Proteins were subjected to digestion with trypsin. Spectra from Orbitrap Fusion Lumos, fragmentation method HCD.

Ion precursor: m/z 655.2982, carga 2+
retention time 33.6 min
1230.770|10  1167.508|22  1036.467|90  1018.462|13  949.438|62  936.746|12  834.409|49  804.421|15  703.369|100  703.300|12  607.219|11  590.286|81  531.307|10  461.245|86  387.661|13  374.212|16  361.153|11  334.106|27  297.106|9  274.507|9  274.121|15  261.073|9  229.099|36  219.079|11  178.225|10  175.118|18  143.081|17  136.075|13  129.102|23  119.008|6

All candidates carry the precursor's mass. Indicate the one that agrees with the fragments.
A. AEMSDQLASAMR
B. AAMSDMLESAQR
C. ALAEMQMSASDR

B, i.e. AAMSDMLESAQR. Matched fragment ions of the b and y series: 1 for A, 13 for B and 1 for C.

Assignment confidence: 99%
Marked peaks:
ion	m/z
y6	703.369
y9	1036.467
y4	461.245
y5	590.286
y8	949.438
y7	834.409
int MSD	334.106
y10	1167.508
y1	175.118
b2	143.081
y3	374.212
b3	274.121
y9-H2O	1018.462
b4	361.153
int MS	219.079
b6	607.219